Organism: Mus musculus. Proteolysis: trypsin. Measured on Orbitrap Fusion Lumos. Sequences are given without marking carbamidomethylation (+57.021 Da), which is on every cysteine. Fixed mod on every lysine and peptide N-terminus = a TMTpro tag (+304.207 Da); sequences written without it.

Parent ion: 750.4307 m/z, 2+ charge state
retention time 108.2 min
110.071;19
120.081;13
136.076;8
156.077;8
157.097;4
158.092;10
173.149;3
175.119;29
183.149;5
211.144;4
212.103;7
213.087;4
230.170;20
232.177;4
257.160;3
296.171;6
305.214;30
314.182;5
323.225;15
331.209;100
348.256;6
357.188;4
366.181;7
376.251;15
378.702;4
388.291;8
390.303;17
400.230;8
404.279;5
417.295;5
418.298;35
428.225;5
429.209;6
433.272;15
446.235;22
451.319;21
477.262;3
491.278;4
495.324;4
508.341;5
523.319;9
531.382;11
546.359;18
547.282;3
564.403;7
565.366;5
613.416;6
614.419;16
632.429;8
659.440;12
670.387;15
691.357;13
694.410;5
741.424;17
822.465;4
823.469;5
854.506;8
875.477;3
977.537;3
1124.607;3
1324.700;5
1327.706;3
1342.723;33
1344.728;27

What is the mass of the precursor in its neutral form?
Result 1498.847 Da; calc: (m/z − 1.00728) × 2.

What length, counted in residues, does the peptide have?
11 residues.

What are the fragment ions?
175.12 is y1 +R, 331.21 is y3 +GV, 446.24 is y4 +N(+0.98), 547.28 is y5 +T, 977.54 is y9, 1124.61 is y10 +F, 376.25 is b1 +A, 523.32 is b2 +F, 670.39 is b3 +F, 741.42 is b4 +A, 854.51 is b5 +L, 158.09 is y1-NH3, 257.16 is y2-NH3, 314.18 is y3-NH3, 428.23 is y4-H2O, 429.21 is y4-NH3, 348.26 is a1, 495.32 is a2, 366.18 is FFA internal, 120.08 is F immonium, 305.21 is cleaved tag

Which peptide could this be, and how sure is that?
AFFALVTN(+0.98)GVR - very strong, 99%

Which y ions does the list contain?
y1, y3, y4, y5, y9 and y10.

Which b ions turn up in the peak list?
b1, b2, b3, b4 and b5.

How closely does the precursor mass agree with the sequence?
The error is 0.0 ppm, given a calculated m/z of 750.4307.